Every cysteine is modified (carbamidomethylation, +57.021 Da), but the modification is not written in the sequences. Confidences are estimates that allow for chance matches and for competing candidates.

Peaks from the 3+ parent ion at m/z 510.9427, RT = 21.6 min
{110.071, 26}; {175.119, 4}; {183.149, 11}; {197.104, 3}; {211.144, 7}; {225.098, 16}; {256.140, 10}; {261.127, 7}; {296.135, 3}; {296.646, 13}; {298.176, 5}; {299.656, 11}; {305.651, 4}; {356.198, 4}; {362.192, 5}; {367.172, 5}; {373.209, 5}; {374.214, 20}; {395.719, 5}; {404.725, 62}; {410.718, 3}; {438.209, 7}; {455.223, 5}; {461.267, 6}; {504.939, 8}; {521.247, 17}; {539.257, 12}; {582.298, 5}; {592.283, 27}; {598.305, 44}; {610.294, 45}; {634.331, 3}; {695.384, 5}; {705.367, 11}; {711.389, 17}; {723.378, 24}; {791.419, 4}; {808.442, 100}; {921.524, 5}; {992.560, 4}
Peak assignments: y1 +R (175.119) | y4 +GAA (374.214) | y5 2+ +H (256.140) | y6 +S (598.305) | y6 2+ (299.656) | y7 +L (711.389) | y7 2+ (356.198) | y8 +P (808.442) | y8 2+ (404.725) | y9 +L (921.524) | y9 2+ (461.267) | y10 +A (992.560) | b2 +HS (225.098) | b3 +A (296.135) | b4 +A (367.172) | b5 +A (438.209) | b6 +T (539.257) | b7 +A (610.294) | b7 2+ (305.651) | b8 +L (723.378) | b8 2+ (362.192) | b9 2+ +P (410.718) | y8-NH3 (791.419) | y8-H2O 2+ (395.719) | b6-H2O (521.247) | b6-H2O 2+ (261.127) | b7-H2O (592.283) | b7-H2O 2+ (296.646) | b8-H2O (705.367) | b14-H2O 2+ (634.331) | a2 (197.104) | a7 (582.298) | a8 (695.384) | precursor-H2O 3+ (504.939) | internal LP-CO (183.149) | internal LP (211.144) | internal PLS (298.176) | imm(H) (110.071)
Best hit: HSAAATALPLSHGAAR (0.99)
PTMs: none
Formula: C65H107N23O20
Precursor mass error: -0.0 ppm
Share of listed intensity explained: 98%
Neutral mass: 1529.806 Da

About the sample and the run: Sample conditions: run type: standard. Fragmentation by HCD. Source: synthetic peptides.